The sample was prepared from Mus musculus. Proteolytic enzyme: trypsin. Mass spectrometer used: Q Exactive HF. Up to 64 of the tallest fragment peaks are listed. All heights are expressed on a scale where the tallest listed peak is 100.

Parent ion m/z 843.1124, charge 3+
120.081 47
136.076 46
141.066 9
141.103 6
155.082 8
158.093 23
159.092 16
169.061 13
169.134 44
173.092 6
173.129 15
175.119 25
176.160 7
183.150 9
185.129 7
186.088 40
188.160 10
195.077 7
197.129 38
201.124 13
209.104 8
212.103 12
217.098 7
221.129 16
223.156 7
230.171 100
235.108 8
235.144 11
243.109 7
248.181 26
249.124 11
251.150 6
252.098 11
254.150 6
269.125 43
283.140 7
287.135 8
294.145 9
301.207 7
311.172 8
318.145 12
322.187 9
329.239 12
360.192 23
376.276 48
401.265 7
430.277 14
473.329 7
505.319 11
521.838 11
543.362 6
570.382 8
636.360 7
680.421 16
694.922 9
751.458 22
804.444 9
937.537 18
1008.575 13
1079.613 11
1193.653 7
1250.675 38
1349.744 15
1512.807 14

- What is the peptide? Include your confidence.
  NATFSIANPVYVGNAAWAHILAAR
ID confidence: confident
Runners-up: none in contention

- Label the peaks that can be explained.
  imm F 120.08
imm Y 136.08
internal-AT-H2O 155.08
a2 158.09
imm W 159.09
b2-NH3 169.06
internal-PV-CO 169.13
internal-AT 173.09
internal-SI-CO 173.13
y1 175.12
internal-IA 185.13
b2 186.09
internal-PV 197.13
internal-SI 201.12
internal-AH 209.10
internal-NP 212.10
internal-FS-H2O 217.10
internal-TF-CO 221.13
internal-HI-CO 223.16
internal-FS 235.11
internal-GNA 243.11
internal-TF 249.12
internal-HI 251.15
b3-H2O 269.13
internal-ANP 283.14
b3 287.14
internal-NPV 311.17
internal-AHI 322.19
internal-PVY 360.19
y4 430.28
y5 543.36
y6 680.42
y7 751.46
y8 937.54
y9 1008.58
y10 1079.61
y11 1193.65
y12 1250.68
y13 1349.74
y14 1512.81